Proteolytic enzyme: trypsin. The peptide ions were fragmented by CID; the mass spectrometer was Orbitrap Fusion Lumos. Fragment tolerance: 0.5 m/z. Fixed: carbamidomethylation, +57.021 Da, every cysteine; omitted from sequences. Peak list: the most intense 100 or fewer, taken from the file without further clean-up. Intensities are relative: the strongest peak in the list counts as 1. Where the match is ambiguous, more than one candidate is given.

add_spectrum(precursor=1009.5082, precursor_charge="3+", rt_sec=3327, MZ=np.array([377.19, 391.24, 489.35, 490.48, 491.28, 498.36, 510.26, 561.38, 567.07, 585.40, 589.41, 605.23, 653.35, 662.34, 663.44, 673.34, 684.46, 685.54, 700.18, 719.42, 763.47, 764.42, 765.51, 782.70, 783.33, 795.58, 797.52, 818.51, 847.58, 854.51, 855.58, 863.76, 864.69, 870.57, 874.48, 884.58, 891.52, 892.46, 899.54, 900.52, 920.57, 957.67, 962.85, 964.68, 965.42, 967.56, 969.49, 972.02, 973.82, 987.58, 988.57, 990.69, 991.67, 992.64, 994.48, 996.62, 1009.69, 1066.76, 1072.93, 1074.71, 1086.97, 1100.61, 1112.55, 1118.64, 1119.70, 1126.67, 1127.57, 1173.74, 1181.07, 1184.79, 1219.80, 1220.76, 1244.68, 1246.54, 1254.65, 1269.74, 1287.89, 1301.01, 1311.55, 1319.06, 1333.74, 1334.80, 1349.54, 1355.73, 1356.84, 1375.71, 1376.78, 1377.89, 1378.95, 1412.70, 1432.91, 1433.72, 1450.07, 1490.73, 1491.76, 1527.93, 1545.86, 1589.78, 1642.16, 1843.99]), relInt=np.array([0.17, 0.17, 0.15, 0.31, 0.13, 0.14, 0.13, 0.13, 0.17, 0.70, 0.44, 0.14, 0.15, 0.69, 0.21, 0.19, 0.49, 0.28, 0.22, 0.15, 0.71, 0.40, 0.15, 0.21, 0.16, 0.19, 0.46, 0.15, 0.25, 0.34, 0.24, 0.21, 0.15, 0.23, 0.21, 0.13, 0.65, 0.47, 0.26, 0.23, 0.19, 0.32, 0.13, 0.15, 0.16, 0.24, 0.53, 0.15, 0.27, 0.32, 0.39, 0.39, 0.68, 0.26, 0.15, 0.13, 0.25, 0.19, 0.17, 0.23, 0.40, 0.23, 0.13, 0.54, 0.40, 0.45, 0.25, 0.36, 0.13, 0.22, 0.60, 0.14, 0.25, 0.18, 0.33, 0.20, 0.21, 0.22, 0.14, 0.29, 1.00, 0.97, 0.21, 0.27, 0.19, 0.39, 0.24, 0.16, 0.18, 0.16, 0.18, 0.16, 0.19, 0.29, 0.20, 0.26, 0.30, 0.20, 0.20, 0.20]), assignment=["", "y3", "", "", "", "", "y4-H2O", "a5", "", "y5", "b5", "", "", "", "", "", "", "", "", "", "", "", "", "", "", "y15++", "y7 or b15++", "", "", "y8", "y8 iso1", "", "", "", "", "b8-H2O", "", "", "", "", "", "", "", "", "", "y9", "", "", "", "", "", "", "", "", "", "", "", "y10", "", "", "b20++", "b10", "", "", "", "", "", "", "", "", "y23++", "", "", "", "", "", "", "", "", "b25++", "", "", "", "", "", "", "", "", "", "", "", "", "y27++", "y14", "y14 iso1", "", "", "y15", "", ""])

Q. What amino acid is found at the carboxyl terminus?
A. Lysine, K.

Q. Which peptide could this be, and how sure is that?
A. KAEFLPESVVAEHVGYGM(+15.99)VLGPDGHPFK, secure, 99%

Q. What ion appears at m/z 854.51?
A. m/z: 854.51 | Ion: y8 | Description: the last 8 residues (GPDGHPFK), charge 1+

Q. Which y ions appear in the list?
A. y3, y5, y8, y9, y10, y14, y15, y23 and y27.

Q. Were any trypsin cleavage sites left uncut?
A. The number of missed sites is 1: after K1.